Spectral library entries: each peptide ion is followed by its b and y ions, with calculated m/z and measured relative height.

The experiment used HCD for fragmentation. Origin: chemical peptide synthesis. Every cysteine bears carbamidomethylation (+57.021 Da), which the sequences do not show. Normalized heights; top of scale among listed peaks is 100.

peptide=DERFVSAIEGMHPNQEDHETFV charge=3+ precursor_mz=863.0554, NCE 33
	118.086 6 y1
	245.077 22 b2
	265.155 16 y2
	459.738 8 b8^2+
	647.315 11 b5
	686.819 29 b12^2+
	805.384 33 b7
	856.396 14 b15^2+
	918.468 16 b8
	920.918 44 b16^2+
	978.431 100 b17^2+
	1046.961 14 b18^2+
	1047.510 31 b9
	1104.532 39 b10
	1215.528 19 y10
	1235.573 43 b11
	1236.566 26 y21^2+
	1372.631 17 b12

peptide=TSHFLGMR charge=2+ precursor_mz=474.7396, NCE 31
	175.119 18 y1
	189.087 6 b2
	306.159 1 y2
	326.146 18 b3
	363.181 20 y3
	380.700 100 y6^2+
	424.216 22 y7^2+
	473.214 6 b4
	476.265 50 y4
	586.298 2 b5
	623.333 95 y5
	760.392 23 y6
	774.360 1 b7
	847.424 1 y7

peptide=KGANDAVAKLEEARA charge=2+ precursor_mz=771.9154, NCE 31
	186.124 5 b2
	246.156 6 y2
	257.161 12 b3
	317.193 73 y3
	371.204 11 b4
	446.236 28 y4
	486.231 56 b5
	529.304 11 y10^2+
	557.268 19 b6
	575.278 29 y5
	643.839 8 y12^2+
	656.336 46 b7
	679.357 36 y13^2+
	688.362 48 y6
	707.868 95 y14^2+
	727.373 49 b8
	727.392 49 b14^2+
	816.457 49 y7
	855.468 15 b9
	887.495 100 y8
	968.552 15 b10
	986.563 55 y9
	1057.600 58 y10
	1097.595 13 b11
	1172.627 24 y11
	1226.638 24 b12
	1286.670 18 y12
	1414.729 15 y14

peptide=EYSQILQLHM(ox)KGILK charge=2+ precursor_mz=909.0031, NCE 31
	147.113 32 y1
	260.197 72 y2
	293.113 42 b2
	373.281 9 y3
	380.145 13 b3
	430.302 52 y4
	508.204 66 b4
	558.397 28 y5
	598.863 17 y10^2+
	621.288 65 b5
	655.405 20 y11^2+
	705.433 34 y6
	719.434 16 y12^2+
	722.866 30 b12^2+
	734.372 24 b6
	762.950 65 y13^2+
	779.408 22 b13^2+
	835.950 23 b14^2+
	842.492 78 y7
	862.430 17 b7
	955.576 60 y8
	975.515 16 b8
	1083.634 62 y9
	1112.573 18 b9
	1196.718 100 y10
	1309.802 30 y11
	1524.893 10 y13
	1557.809 15 b13

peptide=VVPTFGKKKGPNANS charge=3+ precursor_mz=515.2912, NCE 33
	106.050 3 y1
	199.144 18 b2
	220.093 1 y2
	291.130 1 y3
	408.222 1 y8^2+
	500.780 1 y10^2+
	502.226 1 y5
	559.247 2 y6
	574.315 9 y11^2+
	624.838 9 y12^2+
	673.365 100 y13^2+
	687.342 2 y7
	722.899 2 y14^2+
	815.437 3 y8
	943.532 1 y9
	1000.553 2 y10
	1147.622 2 y11
	1248.670 1 y12

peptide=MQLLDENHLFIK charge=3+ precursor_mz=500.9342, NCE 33
	147.113 80 y1
	260.106 100 b2
	260.197 37 y2
	329.208 5 y5^2+
	373.190 14 b3
	386.229 7 y6^2+
	407.265 35 y3
	450.751 12 y7^2+
	486.274 1 b4
	508.264 46 y8^2+
	520.349 25 y4
	547.769 3 b9^2+
	564.806 62 y9^2+
	601.301 6 b5
	621.348 35 y10^2+
	657.408 17 y5
	685.377 2 y11^2+
	730.344 1 b6
	771.451 16 y6
	900.494 15 y7
	1015.521 56 y8
	1094.530 6 b9
	1128.605 18 y9

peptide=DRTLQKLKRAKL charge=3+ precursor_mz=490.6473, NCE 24
	132.102 40 y1
	272.135 17 b2
	364.761 75 y6^2+
	371.714 16 b6^2+
	373.183 17 b3
	428.256 100 b7^2+
	486.267 21 b4
	487.335 20 y4
	492.303 32 b8^2+
	599.903 20 y10^2+
	614.326 71 b5
	615.430 72 y5
	728.514 48 y6
	742.421 35 b6

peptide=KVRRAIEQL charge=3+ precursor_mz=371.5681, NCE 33
	132.102 22 y1
	270.690 6 b4^2+
	306.209 10 b5^2+
	362.751 14 b6^2+
	427.272 100 b7^2+
	491.301 43 b8^2+
	611.410 1 b5
	853.537 3 b7

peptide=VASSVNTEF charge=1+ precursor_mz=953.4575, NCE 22
	258.145 2 b3
	295.129 6 y2
	345.177 8 b4
	396.177 4 y3
	444.245 31 b5
	510.219 45 y4
	558.288 41 b6
	609.288 11 y5
	659.336 44 b7
	696.320 9 y6
	783.352 28 y7
	788.378 100 b8
	854.389 3 y8

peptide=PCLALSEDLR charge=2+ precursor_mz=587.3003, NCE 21
	175.119 5 y1
	258.091 94 b2
	288.203 100 y2
	371.175 50 b3
	403.230 6 y3
	442.212 40 b4
	532.273 12 y4
	538.774 22 y9^2+
	555.296 29 b5
	619.305 52 y5
	642.328 6 b6
	732.389 45 y6
	771.371 4 b7
	803.426 62 y7
	886.398 67 b8
	916.510 76 y8
	1076.541 17 y9

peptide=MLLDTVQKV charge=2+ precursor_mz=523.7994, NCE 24
	118.086 1 y1
	245.132 55 b2
	246.181 11 y2
	358.216 9 b3
	374.240 5 y3
	401.737 5 y7^2+
	458.279 3 y8^2+
	465.260 4 b8^2+
	473.243 4 b4
	473.308 3 y4
	574.356 8 y5
	673.359 4 b6
	689.383 35 y6
	801.417 7 b7
	802.467 100 y7
	915.551 21 y8
	929.512 3 b8

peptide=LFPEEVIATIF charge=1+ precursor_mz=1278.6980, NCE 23
	616.298 9 b5
	715.366 71 b6
	828.450 98 b7
	899.487 100 b8
	1000.535 80 b9
	1018.546 29 y9
	1113.619 90 b10